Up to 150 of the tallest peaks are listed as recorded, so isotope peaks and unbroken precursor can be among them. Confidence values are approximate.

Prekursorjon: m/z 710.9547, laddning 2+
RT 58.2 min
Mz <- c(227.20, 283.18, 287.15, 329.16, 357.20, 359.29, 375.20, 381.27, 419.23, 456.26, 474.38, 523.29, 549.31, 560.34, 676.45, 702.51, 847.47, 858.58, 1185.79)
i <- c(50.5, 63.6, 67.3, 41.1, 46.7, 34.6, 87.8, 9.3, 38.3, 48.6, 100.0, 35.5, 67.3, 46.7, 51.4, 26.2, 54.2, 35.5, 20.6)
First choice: LLIYGGKLFRIK 60%
Peak labels: 560.34 is b5, 676.45 is y5

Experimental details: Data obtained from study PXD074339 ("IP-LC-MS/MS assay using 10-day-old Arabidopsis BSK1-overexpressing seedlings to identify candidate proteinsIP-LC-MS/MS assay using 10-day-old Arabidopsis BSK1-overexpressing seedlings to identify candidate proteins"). Origin (species): Arabidopsis thaliana. Experimental condition: material: seedlings; time: 10 days; extract: anti-GFP immunoprecipitation. Digest: trypsin. Measured on timsTOF Pro (CID).